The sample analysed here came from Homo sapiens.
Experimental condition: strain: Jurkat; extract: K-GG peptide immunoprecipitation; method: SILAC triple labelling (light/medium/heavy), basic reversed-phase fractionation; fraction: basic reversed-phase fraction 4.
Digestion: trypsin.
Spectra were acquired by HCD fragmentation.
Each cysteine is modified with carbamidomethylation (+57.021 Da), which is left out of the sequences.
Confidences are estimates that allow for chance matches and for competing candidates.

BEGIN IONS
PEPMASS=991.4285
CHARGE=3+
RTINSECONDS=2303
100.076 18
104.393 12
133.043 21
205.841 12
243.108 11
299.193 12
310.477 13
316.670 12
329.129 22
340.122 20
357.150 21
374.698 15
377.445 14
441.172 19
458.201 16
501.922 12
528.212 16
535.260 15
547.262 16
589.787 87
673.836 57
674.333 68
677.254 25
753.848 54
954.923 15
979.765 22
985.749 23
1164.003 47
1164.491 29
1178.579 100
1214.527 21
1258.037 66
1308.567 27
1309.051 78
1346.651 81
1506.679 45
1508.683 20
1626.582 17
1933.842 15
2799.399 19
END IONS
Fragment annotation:
547.262	y(5)
1178.579	y(11)
589.787	y(11)++
1346.651	y(13)
673.836	y(13)++
1506.679	y(14)
753.848	y(14)++
1164.003	y(22)++
1214.527	y(23)++
1258.037	y(24)++
1308.567	y(25)++
243.108	b(4)
357.150	b(5)
458.201	b(6)
1626.582	b(17)
340.122	b(5)-NH3
441.172	b(6)-NH3
528.212	b(7)-NH3
985.749	precursor-NH3+++
329.129	int(CPA)
133.043	Imm-C(cam)
674.333	y(13)++ 13C
Proposed sequence: GGAGNTSTSCGDSNSICPAPSTMSKAEEAK
Certainty: 0.90
Molecular formula: C115H190N36O50S3 | Precursor mass error: +1.4 ppm | Precursor neutral mass: 2971.264 Da